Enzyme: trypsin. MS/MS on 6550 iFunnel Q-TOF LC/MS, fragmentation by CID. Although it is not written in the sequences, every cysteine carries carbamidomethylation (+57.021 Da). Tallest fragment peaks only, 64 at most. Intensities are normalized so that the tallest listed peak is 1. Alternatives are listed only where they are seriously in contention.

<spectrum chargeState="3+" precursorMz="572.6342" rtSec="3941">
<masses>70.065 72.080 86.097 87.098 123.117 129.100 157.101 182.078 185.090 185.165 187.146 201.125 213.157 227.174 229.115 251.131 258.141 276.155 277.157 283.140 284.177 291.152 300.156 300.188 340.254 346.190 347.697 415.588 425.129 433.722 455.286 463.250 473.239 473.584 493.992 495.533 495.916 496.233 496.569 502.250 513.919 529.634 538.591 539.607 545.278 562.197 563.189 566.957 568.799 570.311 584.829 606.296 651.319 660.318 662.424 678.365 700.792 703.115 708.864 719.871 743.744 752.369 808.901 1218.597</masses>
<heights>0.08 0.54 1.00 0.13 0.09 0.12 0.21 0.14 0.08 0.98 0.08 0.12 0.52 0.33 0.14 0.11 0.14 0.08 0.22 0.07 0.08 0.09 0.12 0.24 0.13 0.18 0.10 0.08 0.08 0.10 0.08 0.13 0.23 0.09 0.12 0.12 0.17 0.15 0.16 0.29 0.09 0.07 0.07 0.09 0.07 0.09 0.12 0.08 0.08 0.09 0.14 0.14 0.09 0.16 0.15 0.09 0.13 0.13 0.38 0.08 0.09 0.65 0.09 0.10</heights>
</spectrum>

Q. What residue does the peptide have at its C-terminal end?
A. K = lysine.

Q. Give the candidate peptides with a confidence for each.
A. VLSPTESFIHTLDEK
ID confidence: 99%

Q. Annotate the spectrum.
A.
mz,ion
276.155,y2
545.278,y9(2+)
1218.597,y10
660.318,y11(2+)
708.864,y12(2+)
752.369,y13(2+)
808.901,y14(2+)
539.607,y14(3+)
213.157,b2
300.188,b3
129.100,y1-18
258.141,y2-18
651.319,y11-18(2+)
185.165,a2
566.957,precursor-17(3+)
185.090,int SP
229.115,int LD
70.065,P immonium
72.080,V immonium
86.097,L/I immonium